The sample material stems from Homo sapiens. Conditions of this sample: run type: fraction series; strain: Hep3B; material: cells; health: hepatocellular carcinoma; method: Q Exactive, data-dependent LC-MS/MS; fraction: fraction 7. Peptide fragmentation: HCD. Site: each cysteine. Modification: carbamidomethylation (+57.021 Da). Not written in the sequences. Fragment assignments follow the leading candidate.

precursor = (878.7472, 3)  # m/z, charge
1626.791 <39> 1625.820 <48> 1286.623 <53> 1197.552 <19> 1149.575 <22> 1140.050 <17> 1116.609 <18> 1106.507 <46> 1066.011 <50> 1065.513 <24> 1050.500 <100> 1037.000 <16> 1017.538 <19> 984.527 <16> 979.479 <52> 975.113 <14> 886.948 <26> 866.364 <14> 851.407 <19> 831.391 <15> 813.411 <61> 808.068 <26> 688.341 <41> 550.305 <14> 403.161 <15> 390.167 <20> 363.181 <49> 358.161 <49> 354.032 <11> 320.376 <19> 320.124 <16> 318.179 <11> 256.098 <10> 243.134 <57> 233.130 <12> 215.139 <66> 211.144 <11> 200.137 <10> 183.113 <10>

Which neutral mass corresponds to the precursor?
Computed: 2633.220 Da. Method: (m/z − 1.00728) × 3.

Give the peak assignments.
int(PL) (211.144); a2+ (215.139); b2+ (243.134); int(DFG) (320.124); b3+ (358.161); y3+ (363.181); y6+ (688.341); y14++ (813.411); y7+ (851.407); y15++ (886.948); y8+ (979.479); y19++ (1037.000); y9+ (1050.500); y20++ (1065.513); y20++ isotope (1066.011); y10+ (1149.575); y11+ (1286.623); y14+ (1625.820)

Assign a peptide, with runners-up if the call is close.
* LEDFGDGGAFPEIHVAQYPLDMGR, confident

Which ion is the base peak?
m/z 1050.500 is labelled y9+, which refers to the last 9 residues (AQYPLDMGR), charge 1+.